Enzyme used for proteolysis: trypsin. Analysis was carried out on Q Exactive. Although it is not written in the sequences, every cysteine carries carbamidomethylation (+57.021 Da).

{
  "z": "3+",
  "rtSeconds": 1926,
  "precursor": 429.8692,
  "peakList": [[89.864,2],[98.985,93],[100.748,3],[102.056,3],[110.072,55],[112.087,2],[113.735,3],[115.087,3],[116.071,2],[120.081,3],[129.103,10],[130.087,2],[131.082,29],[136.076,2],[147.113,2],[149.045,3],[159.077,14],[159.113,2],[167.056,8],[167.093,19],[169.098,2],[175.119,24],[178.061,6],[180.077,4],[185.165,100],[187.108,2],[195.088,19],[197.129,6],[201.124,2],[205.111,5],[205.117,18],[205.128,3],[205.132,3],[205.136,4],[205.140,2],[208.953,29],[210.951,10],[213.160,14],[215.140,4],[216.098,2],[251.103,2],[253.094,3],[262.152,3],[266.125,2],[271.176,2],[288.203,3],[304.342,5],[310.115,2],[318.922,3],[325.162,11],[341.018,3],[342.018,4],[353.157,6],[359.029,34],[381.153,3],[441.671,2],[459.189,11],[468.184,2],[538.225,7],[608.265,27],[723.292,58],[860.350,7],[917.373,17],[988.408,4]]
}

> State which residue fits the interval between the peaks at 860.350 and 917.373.
Gap of 57.023 observed, consistent with residue mass 57.021 for glycine (G).

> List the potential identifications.
LVSAGHDCCLR
Confidence: 99%

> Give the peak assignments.
175.119 -> y1, 288.203 -> y2, 608.265 -> y4, 723.292 -> y5, 860.350 -> y6, 917.373 -> y7, 459.189 -> y7++, 988.408 -> y8, 538.225 -> y9++, 213.160 -> b2, 271.176 -> y2-NH3, 185.165 -> a2, 131.082 -> internal-SA-CO, 159.077 -> internal-SA, 159.113 -> internal-VS-CO, 167.093 -> internal-GH-CO, 169.098 -> internal-VS-H2O, 187.108 -> internal-VS, 195.088 -> internal-GH, 216.098 -> internal-SAG, 253.094 -> internal-HD, 266.125 -> internal-AGH, 310.115 -> internal-GHD, 353.157 -> internal-SAGH, 381.153 -> internal-AGHD, 110.072 -> H immonium, 112.087 -> R-NH3 immonium

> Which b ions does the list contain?
b2.

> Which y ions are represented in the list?
y1, y2, y4, y5, y6, y7, y8 and y9.

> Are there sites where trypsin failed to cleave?
No missed cleavages.